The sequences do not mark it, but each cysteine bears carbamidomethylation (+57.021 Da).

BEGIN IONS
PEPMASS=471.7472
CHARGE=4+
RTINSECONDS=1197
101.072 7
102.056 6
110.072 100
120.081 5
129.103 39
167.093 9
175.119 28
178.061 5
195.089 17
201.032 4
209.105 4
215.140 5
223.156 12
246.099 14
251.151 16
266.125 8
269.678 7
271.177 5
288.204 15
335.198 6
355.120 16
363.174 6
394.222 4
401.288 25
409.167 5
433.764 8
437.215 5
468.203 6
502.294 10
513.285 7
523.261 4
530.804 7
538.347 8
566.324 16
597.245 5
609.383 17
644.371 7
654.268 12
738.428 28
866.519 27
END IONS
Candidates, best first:
* GCHLEGVAGHKEAHILR (prob. 0.99)
PTMs: only the fixed ones
Elemental formula: C80H130N28O23S
Error: +0.7 ppm
Intensity explained: 82%
Bonds covered: 14 of 16
Protein: Endoglin (ENG, P17813)
Observed mass: 1882.960 Da
Stretches of unproven order: G1-H3
Assigned peaks: 110.07 [Imm-H] | 738.43 [y6] | 175.12 [y1] | 866.52 [y7] | 401.29 [y3] | 609.38 [y5] | 195.09 [int GH] | 355.12 [b3] | 251.15 [int HL] | 566.32 [y10++] | 288.20 [y2] | 654.27 [b6] | 223.16 [int HL-CO] | 502.29 [y8++] | 167.09 [int GH-CO] | 538.35 [y4] | 433.76 [y7++] | 266.13 [int AGH] | 269.68 [y4++] | 644.37 [y12++] | 530.80 [y9++] | 468.20 [b4] | 335.20 [y8+++] | 102.06 [Imm-E] | 597.25 [b5] | 178.06 [b3++] | 437.22 [int HLEG] | 271.18 [y2-NH3] | 209.11 [int AH] | 394.22 [int AGHK]

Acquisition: Sampled organism(s): Homo sapiens. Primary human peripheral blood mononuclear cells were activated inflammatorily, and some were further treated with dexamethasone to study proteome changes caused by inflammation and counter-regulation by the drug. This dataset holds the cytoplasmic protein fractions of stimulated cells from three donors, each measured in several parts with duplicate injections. The sample: material: peripheral blood mononuclear cells; treatment: inflammatory stimulation; extract: cytoplasmic protein fraction; method: Q Exactive, shotgun LC-MS/MS. Digestion was done with trypsin. Fragmentation = HCD.